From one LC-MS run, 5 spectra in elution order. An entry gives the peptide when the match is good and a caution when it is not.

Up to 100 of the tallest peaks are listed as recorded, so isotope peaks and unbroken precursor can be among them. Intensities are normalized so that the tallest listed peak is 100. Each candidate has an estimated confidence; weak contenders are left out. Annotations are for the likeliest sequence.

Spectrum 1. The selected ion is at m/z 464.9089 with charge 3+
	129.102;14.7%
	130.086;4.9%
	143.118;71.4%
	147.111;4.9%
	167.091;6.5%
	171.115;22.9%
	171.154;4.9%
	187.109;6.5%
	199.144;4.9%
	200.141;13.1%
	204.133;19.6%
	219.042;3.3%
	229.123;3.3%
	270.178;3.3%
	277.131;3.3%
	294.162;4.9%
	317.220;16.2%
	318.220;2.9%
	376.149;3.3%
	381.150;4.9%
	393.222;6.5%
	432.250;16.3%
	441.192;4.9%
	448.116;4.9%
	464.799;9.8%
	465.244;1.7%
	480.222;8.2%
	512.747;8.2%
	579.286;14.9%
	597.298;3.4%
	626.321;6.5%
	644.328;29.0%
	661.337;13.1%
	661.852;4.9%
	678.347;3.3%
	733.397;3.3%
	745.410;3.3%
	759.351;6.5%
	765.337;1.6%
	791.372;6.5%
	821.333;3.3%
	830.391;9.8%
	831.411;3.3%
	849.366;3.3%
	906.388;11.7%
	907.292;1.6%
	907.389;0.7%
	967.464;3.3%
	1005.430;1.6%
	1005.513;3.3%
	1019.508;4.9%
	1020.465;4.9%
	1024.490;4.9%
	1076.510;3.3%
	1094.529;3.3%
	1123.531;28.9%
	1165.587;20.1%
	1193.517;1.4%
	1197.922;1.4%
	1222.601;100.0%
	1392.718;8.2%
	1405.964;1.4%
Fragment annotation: none
Peptide call: no peptide assigned

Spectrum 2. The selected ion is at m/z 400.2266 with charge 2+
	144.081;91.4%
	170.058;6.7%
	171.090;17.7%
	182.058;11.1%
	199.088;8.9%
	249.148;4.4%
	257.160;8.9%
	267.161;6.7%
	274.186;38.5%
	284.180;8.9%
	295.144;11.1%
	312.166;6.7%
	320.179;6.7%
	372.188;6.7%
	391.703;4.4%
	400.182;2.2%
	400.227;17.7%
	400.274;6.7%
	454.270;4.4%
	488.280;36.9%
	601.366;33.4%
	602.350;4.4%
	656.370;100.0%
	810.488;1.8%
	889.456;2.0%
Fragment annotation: none
Peptide call: no confident match

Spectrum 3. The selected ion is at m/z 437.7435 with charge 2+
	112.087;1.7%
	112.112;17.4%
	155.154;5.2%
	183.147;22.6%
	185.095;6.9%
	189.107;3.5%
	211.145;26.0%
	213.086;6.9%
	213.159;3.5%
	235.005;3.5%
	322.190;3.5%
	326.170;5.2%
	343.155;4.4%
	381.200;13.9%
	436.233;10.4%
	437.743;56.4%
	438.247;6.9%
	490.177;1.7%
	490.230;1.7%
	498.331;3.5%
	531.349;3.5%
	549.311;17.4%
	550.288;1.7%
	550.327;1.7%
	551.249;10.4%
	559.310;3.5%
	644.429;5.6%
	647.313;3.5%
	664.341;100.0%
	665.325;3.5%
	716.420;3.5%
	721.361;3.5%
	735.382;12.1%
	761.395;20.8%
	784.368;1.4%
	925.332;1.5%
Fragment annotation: 549.311 (y4); 664.341 (y5 +D); 761.395 (y6 +P); 381.200 (y6²⁺); 211.145 (b2 +IP); 326.170 (b3 +D); 647.313 (y5-NH3); 183.147 (a2); 437.743 (precursor²⁺); 213.086 (int. PD); 490.230 (int. DNFL); 112.087 (immonium R-NH3); 438.247 (precursor²⁺ M+1)
Peptide call: IPDNFLR (tentative)

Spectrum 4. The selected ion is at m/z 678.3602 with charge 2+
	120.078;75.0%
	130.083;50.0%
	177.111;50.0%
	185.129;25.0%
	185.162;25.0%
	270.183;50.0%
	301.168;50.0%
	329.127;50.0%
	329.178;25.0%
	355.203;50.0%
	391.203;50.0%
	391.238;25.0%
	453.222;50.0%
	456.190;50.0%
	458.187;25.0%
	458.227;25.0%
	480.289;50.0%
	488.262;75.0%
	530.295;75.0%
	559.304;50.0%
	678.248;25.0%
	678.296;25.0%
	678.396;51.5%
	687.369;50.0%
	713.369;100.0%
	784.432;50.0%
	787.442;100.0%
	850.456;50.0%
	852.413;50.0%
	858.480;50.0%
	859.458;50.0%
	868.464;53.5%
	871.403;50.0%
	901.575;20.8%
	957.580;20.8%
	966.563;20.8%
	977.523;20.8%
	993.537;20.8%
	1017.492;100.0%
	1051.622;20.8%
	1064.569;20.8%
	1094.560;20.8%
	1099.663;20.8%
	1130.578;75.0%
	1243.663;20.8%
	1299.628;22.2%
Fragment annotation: none
Peptide call: unknown

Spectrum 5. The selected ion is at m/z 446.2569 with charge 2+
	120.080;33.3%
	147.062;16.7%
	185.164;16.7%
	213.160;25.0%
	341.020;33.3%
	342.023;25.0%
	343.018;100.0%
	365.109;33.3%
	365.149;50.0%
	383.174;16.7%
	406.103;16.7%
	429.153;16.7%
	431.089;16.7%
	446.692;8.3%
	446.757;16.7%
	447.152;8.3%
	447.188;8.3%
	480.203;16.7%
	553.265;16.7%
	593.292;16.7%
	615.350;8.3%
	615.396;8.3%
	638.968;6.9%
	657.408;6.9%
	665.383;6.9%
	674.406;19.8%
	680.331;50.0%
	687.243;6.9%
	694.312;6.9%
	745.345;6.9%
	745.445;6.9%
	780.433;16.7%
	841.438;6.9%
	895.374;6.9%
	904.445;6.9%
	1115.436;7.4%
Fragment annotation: none
Peptide call: no peptide assigned

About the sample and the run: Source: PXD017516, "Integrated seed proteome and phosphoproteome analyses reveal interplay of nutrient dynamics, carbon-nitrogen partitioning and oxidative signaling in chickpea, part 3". Sample species: Cicer arietinum. The enzyme used for digestion was trypsin. Instrument: TripleTOF 6600.